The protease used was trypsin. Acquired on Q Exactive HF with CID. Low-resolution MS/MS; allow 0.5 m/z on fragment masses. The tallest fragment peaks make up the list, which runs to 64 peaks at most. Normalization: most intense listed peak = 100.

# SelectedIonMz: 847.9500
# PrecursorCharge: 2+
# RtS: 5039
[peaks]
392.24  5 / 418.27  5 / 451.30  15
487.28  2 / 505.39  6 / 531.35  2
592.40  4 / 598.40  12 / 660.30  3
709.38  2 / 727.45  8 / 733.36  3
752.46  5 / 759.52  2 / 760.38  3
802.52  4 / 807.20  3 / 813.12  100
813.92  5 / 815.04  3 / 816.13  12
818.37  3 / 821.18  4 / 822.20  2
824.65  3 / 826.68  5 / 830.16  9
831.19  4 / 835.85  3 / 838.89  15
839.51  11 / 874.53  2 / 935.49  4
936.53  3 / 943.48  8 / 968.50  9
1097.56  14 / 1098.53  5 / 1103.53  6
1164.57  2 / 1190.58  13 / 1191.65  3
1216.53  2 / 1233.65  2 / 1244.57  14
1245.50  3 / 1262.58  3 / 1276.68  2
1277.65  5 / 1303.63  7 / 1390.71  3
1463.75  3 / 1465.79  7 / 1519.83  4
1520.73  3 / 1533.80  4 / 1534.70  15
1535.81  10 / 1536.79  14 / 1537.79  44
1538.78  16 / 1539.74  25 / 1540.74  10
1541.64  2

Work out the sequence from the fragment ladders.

Precursor: m/z 847.9500; charge: 2+; neutral mass: 1693.885 Da.

Starting from water plus a proton (19.018), the y series reads from the C-terminus:
y1 451.30: +432.28 = K(+304.21)
y2 598.40: +147.10 = F
y3 727.45: +129.05 = E
y5 943.48: +216.03 = possibly D + T, or E + S
y6 1103.53: +160.05 = C(+57.02)
y7 1190.58: +87.05 = S
y8 1303.63: +113.05 = L/I
Subtract the last y ion from the whole peptide (MH+): 391.26 = S with the terminal +304.21

b fragments, read from the N-terminus, starting with one proton (1.007):
b1 392.24: +391.23 = S with the terminal +304.21
b2 505.39: +113.15 = L/I
b3 592.40: +87.01 = S
b4 752.46: +160.06 = C(+57.02)
b6 968.50: +216.04 = possibly D + T, or E + S
b7 1097.56: +129.06 = E
b8 1244.57: +147.01 = F
From the last b ion up to MH+ less water: 432.31 = K(+304.21)

Combined: [TMTpro]-SLSC[Carbamidomethyl][gap 216.04]EFK[TMTpro]. These steps give only the mass of each gap. L is written for L/I.

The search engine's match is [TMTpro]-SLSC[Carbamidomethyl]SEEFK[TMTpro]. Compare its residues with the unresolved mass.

SE weighs 216.075, for the gap of 216.04.
Calculated mass 1693.884 Da; observed 1693.885 Da.

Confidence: 0.99
Marked peaks: 392.24 (b1); 451.30 (y1); 487.28 (b2-H2O); 505.39 (b2); 592.40 (b3); 598.40 (y2); 709.38 (y3-H2O); 727.45 (y3); 752.46 (b4); 838.89 (precursor-H2O++); 943.48 (y5); 968.50 (b6); 1097.56 (b7); 1098.53 (b7 13C); 1103.53 (y6); 1190.58 (y7); 1191.65 (y7 13C); 1244.57 (b8); 1245.50 (b8 13C); 1303.63 (y8)